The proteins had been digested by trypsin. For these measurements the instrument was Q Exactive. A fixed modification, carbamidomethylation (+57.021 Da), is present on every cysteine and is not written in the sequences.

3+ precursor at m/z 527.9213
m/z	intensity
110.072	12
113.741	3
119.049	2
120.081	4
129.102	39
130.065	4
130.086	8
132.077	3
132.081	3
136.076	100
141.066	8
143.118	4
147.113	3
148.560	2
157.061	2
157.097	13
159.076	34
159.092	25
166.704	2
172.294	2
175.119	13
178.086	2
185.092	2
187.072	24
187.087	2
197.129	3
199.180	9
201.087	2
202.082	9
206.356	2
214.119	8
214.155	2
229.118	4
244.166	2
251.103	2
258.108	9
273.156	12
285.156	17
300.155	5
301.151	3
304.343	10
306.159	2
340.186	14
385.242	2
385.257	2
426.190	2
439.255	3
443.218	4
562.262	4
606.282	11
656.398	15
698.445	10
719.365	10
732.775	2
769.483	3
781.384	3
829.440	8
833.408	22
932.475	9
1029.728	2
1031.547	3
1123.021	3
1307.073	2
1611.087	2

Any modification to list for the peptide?
Negative.

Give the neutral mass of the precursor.
Multiplying (m/z − 1.00728) by 3 gives a neutral mass of 1580.742 Da.

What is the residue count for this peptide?
Number of residues: 14.

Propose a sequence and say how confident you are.
DAYSGGVVNLYHMR, probability 0.99

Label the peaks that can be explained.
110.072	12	Imm-H
113.741	3	unknown
119.049	2	unknown
120.081	4	unknown
129.102	39	int(GV-CO)
130.065	4	unknown
130.086	8	unknown
132.077	3	unknown
132.081	3	unknown
136.076	100	Imm-Y
141.066	8	unknown
143.118	4	unknown
147.113	3	unknown
148.560	2	unknown
157.061	2	unknown
157.097	13	int(GV)
159.076	34	a2
159.092	25	unknown
166.704	2	unknown
172.294	2	unknown
175.119	13	y1
178.086	2	unknown
185.092	2	unknown
187.072	24	b2
187.087	2	unknown
197.129	3	unknown
199.180	9	unknown
201.087	2	unknown
202.082	9	int(SGG)
206.356	2	unknown
214.119	8	int(VN)
214.155	2	unknown
229.118	4	unknown
244.166	2	unknown
251.103	2	int(YS)
258.108	9	unknown
273.156	12	unknown
285.156	17	unknown
300.155	5	unknown
301.151	3	int(SGGV)
304.343	10	unknown
306.159	2	y2
340.186	14	unknown
385.242	2	unknown
385.257	2	unknown
426.190	2	y3-NH3
439.255	3	unknown
443.218	4	y3
562.262	4	unknown
606.282	11	y4
656.398	15	unknown
698.445	10	unknown
719.365	10	y5
732.775	2	unknown
769.483	3	unknown
781.384	3	unknown
829.440	8	unknown
833.408	22	y6
932.475	9	y7
1029.728	2	unknown
1031.547	3	y8
1123.021	3	unknown
1307.073	2	unknown
1611.087	2	unknown

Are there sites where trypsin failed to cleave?
No site was missed.

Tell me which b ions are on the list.
b2.